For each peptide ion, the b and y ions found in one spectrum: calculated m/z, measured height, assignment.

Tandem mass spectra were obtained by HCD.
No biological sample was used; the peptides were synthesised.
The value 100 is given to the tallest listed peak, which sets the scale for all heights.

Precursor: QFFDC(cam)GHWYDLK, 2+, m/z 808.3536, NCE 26
147.113   27 y1
260.197   100 y2
276.134   24 b2
375.224   20 y3
423.203   8 b3
539.742   19 y8++
597.256   6 y9++
670.790   30 y10++
678.759   6 b10++
724.366   26 y5
735.301   6 b11++
744.324   16 y11++
861.425   10 y6
892.341   9 b7
918.447   17 y7
1078.477   30 y8
1193.504   25 y9
1241.483   5 b9
1340.573   46 y10
1356.510   21 b10
1469.594   4 b11

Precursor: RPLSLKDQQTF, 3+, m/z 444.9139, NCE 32
166.086   100 y1
254.161   42 b2
267.134   28 y2
367.245   44 b3
405.745   24 b7++
454.277   54 b4
469.775   29 b8++
533.804   8 b9++
540.290   4 y9++
567.361   75 b5
695.456   18 b6
766.373   2 y6
810.483   15 b7
938.542   4 b8

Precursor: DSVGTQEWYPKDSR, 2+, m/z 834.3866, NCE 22
262.151   36 y2
359.156   9 b4
602.326   80 y5
646.301   100 b11++
655.312   12 y10++
683.823   36 y11++
717.305   13 b7
733.357   24 y12++
765.389   35 y6
776.873   45 y13++
951.468   19 y7
1066.448   13 b9
1080.511   12 y8
1208.569   7 y9
1406.622   29 b12

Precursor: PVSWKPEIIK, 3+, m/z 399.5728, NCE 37
147.113   78 y1
197.128   62 b2
260.197   50 y2
284.160   49 b3
373.281   23 y3
502.324   21 y4
599.376   100 y5
727.471   33 y6

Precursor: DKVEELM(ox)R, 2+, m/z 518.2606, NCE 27
175.119   17 y1
244.129   63 b2
343.198   45 b3
460.747   36 y7++
564.281   29 y4
693.324   100 y5
792.392   90 y6

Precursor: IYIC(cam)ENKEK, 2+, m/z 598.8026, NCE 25
147.113   11 y1
276.155   5 y2
277.155   81 b2
390.239   9 b3
404.187   4 y6++
404.250   3 y3
460.729   67 y7++
461.229   21 b7++
518.293   8 y4
525.750   1 b8++
542.261   74 y8++
550.269   2 b4
647.336   11 y5
679.312   1 b5
793.355   1 b6
807.367   63 y6
920.451   100 y7
921.450   35 b7
1050.492   10 b8
1083.514   16 y8

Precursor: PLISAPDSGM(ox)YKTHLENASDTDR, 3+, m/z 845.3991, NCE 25
175.119   12 y1
211.144   100 b2
324.228   38 b3
391.194   13 y3
411.260   17 b4
482.297   40 b5
694.377   4 b7
775.366   9 y13++
778.333   7 y7
814.411   10 b15++
907.375   8 y8
920.910   7 y16++
1020.459   7 y9
1026.950   93 y18++
1062.469   18 y19++
1105.985   35 y20++
1180.539   5 b22++
1219.069   5 y22++

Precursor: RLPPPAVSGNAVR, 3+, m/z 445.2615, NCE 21
175.119   9 y1
184.126   12 b3++
232.653   34 b4++
270.192   5 b2
281.179   30 b5++
302.164   16 y6++
316.698   15 b6++
345.224   3 y3
351.698   15 y7++
366.232   12 b7++
367.245   10 b3
409.748   14 b8++
435.743   19 y9++
459.267   11 y4
516.289   39 y5
603.321   95 y6
632.388   100 b6
702.389   23 y7
731.456   12 b7
773.426   11 y8
870.479   6 y9

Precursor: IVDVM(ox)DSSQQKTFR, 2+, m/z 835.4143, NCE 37
175.119   27 y1
213.160   40 b2
322.187   21 y2
328.187   100 b3
423.235   39 y3
427.255   10 b4
447.743   3 y7++
491.259   20 y8++
548.773   5 y9++
551.330   24 y4
622.290   16 y10++
671.825   14 y11++
679.389   20 y5
778.872   3 y13++
807.447   17 y6
894.479   37 y7
981.511   80 y8
1096.538   76 y9
1243.574   17 y10
1457.669   4 y12

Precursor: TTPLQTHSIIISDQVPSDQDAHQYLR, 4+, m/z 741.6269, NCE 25
203.103   22 b2
288.203   1 y2
358.696   1 y5++
394.214   1 y6++
443.878   7 y11+++
451.266   1 y3
476.900   1 y12+++
490.264   1 b9++
515.757   2 y8++
519.587   1 y13+++
546.806   3 b10++
573.270   1 y9++
579.325   2 y4
586.940   1 y15+++
616.786   2 y10++
624.634   1 y16+++
646.864   1 b12++
662.329   1 y17+++
665.313   100 y11++
704.378   1 b13++
714.847   13 y12++
716.384   2 y5
768.407   2 b14++
778.876   5 y13++
787.421   2 y6
817.941   2 b15++
836.390   7 y14++
851.089   1 y22+++
879.906   16 y15++
888.784   1 y23+++
902.448   1 y7
921.135   35 y24+++
936.448   7 y16++
979.521   3 b9
992.990   3 y17++
1030.506   1 y8
1031.526   1 b19++
1092.605   5 b10
1093.048   1 y19++
1205.689   3 b11
1212.101   1 y21++
1232.565   1 y10
1329.618   10 y11

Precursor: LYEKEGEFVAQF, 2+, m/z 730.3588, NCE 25
166.086   26 y1
277.155   57 b2
294.145   100 y2
365.182   59 y3
406.197   20 b3
425.203   1 b7++
464.250   11 y4
498.737   35 b8++
548.271   60 b9++
583.790   42 b10++
611.319   9 y5
647.819   27 b11++
663.335   16 b5
673.817   3 y11++
740.361   1 y6
797.383   2 y7
849.399   30 b7
926.425   2 y8
996.467   72 b8
1054.520   14 y9
1095.536   92 b9
1166.573   86 b10
1183.563   30 y10
1294.631   9 b11
1346.626   5 y11

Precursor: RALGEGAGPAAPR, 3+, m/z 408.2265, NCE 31
136.589   1 y2++
175.119   9 y1
228.146   2 b2
256.153   89 y5++
264.150   6 b5++
272.172   16 y2
284.664   14 y6++
292.661   5 b6++
328.180   3 b7++
341.230   6 b3
343.209   36 y3
398.251   13 b4
414.246   91 y4
511.299   72 y5
527.294   20 b5
568.320   47 y6
584.315   100 b6
639.357   5 y7
655.352   23 b7
696.379   5 y8
712.374   43 b8

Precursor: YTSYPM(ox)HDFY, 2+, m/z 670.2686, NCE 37
182.081   29 y1
265.118   40 b2
329.150   9 y2
352.150   5 b3
413.165   6 y6++
444.177   2 y3
581.235   100 y4
728.271   9 y5
825.324   41 y6
988.387   4 y7
1075.419   2 y8
1176.467   2 y9

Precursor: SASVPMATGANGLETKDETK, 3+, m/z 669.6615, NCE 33
147.113   11 y1
159.076   35 b2
246.108   46 b3
248.160   16 y2
345.177   5 b4
377.203   6 y3
492.230   10 y4
620.325   7 y5
631.815   5 y12++
644.307   4 b7
682.339   15 y13++
717.857   31 y14++
721.373   12 y6
783.377   12 y15++
831.904   100 y16++
850.415   13 y7
1020.521   11 y9
1134.564   11 y10
1205.601   7 y11
1262.622   12 y12
1363.670   12 y13
1434.707   9 y14